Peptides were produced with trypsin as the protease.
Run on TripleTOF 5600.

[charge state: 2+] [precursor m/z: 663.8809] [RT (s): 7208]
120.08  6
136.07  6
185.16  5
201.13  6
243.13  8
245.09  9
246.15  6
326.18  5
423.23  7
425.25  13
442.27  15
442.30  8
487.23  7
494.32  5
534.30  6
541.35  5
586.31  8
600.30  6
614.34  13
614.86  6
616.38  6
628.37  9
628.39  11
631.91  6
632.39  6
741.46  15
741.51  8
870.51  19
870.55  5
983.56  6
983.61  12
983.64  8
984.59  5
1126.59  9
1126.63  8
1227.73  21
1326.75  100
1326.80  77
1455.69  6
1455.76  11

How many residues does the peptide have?
12 residues.

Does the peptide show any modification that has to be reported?
Yes, it carries oxidation on M3.

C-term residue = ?
The residue is arginine (R).

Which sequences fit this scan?
1. VPM(ox)LELSVPGIR - very strong

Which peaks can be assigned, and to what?
425.25 = y4-NH3 | 442.27 = y4 | 487.23 = int. PM(ox)LE | 541.35 = y5 | 586.31 = b5 | 600.30 = int. PM(ox)LEL | 614.34 = y11(2+) | 628.37 = y6 | 741.46 = y7 | 870.51 = y8 | 983.61 = y9 | 1227.73 = y11 | 1326.75 = prec